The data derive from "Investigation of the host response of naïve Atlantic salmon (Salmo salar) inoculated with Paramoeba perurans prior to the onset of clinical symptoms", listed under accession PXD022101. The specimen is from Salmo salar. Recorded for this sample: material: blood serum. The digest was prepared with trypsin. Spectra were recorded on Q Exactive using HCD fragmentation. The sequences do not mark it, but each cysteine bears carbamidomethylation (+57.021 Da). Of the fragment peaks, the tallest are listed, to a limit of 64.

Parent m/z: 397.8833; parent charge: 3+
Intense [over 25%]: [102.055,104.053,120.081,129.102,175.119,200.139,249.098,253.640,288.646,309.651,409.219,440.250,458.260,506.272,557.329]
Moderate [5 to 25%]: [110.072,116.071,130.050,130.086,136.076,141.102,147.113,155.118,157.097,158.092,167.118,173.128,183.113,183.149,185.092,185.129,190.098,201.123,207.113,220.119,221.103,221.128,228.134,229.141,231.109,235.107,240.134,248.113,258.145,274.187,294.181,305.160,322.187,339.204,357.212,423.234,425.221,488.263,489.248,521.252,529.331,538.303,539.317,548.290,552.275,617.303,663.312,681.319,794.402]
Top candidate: KEVTVEPSFR, 99%
Molecular formula: C53H86N14O17
Matched intensity: 60%
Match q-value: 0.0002
Protein: Heparin cofactor 2 (LOC106603687, A0A1S3RLE8)
Location: 242-251
Measured neutral mass: 1190.628 Da
Labelled peaks:
* 102.055 = immonium E
* 120.081 = immonium F
* 157.097 = internal PS-CO
* 158.092 = y1-NH3
* 173.128 = internal VT-CO
* 175.119 = y1
* 183.113 = internal VT-H2O
* 185.092 = internal PS
* 201.123 = internal VT
* 207.113 = internal SF-CO
* 235.107 = internal SF
* 240.134 = b2-H2O
* 253.640 = y4++
* 258.145 = b2
* 305.160 = y2-NH3
* 309.651 = y5-NH3++
* 322.187 = y2
* 339.204 = b3-H2O
* 357.212 = b3
* 409.219 = y3
* 440.250 = b4-H2O
* 458.260 = b4
* 488.263 = y4-H2O
* 489.248 = y4-NH3
* 506.272 = y4
* 529.331 = a5
* 539.317 = b5-H2O
* 557.329 = b5
* 617.303 = y5-H2O
Further peaks fit a co-eluting peptide: MQHIEETFR/3 at m/z 397.53, with y3 423.234, y4 552.275, y5 681.319, y6 794.402